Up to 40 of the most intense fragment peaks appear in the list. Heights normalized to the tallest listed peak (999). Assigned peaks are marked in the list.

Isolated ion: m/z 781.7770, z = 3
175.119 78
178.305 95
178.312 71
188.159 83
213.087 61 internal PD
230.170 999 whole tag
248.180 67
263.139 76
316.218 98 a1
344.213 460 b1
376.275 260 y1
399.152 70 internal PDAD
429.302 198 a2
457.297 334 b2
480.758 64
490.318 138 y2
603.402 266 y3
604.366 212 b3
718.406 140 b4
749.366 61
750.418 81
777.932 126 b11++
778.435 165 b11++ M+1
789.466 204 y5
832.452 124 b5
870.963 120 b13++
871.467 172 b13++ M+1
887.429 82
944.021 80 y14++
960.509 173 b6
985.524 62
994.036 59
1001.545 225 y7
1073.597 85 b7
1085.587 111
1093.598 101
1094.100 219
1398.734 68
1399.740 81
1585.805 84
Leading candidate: [TMT6plex]-NLFNNQLLRPDADLNK[TMT6plex] [near certain]
Elemental formula: C98[13C]8H173N27[15N]2O30
Calculated mass: 2342.3112 Da
Precursor error: -0.9 ppm
Intensity explained: 75%
Cleavages seen: 12 of 15
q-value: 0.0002
Organism: Mus musculus
Observed mass: 2342.309 Da
Specificity: one end was not made by the enzyme

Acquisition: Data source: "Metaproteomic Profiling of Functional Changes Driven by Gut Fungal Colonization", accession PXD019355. Sample from Mus musculus. Sample details: material: jejunal tissue. Proteolytic enzyme: trypsin. Fragment spectra were generated by HCD and measured on Orbitrap Fusion Lumos.